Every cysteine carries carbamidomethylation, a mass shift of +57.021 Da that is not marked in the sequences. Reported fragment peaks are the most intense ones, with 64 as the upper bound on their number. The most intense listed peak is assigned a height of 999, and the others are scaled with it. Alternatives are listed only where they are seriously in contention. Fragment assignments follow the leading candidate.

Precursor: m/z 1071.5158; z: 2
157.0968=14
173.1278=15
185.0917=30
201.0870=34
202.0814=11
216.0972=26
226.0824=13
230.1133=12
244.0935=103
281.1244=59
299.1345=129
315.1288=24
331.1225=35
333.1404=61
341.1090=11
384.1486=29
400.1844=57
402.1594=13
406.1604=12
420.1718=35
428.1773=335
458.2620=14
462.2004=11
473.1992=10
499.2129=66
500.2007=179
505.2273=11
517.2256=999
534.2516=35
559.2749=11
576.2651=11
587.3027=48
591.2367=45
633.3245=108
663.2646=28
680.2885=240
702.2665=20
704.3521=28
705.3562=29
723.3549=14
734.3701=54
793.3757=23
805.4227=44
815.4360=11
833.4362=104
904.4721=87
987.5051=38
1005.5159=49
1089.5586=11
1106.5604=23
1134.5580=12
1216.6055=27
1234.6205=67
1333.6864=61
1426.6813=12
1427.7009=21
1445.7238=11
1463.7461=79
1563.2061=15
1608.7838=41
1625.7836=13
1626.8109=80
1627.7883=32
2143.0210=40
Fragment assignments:
y3 +NEA	333.14
y4 +S	420.17
y5 +P	517.23
y6 +Y	680.29
b4	458.26
b5 +E	587.30
b6 +F	734.37
b7 +V	833.44
b8 +A	904.47
b9 +T	1005.52
b10 +T	1106.56
b11 +Q	1234.62
b12 +V	1333.69
b14 +EY	1625.78
y2-H2O	201.09
y3-H2O	315.13
y4-H2O	402.16
y5-H2O	499.21
y5-NH3	500.20
y6-NH3	663.26
b7-H2O	815.44
b9-H2O	987.51
b10-NH3	1089.56
b11-H2O	1216.61
b13-NH3	1445.72
b13-NH3++	723.35
b14-NH3	1608.78
a2	173.13
internal-PS-CO	157.10
internal-PS	185.09
internal-SN	202.08
internal-NE-CO	216.10
internal-NE-H2O	226.08
internal-TQ	230.11
internal-NE	244.09
internal-PSN-H2O	281.12
internal-PSN	299.13
internal-SNE	331.12
internal-EEF	406.16
internal-PSNE	428.18
internal-EEFV	505.23
internal-KEEF	534.25
Top candidate: SIKEEFVATTQVEYPSNEA [99%]
Formula: C94H144N22O35
Calculated monoisotopic mass: 2141.0164 Da
Share of listed intensity explained: 81%

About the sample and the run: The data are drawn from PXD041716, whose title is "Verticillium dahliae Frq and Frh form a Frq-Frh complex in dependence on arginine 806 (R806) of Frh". The sample derives from Verticillium dahliae JR2. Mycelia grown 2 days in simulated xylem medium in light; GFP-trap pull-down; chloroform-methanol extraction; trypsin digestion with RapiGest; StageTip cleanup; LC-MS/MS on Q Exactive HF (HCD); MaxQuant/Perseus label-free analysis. Sample details: strain: JR2; material: mycelium; medium: simulated xylem medium; time: 2 days; extract: GFP pull-down eluate. Digestion: trypsin. These spectra were measured on Q Exactive HF. Fragment m/z values are singly charged equivalents where a charge could be assigned, and as recorded otherwise.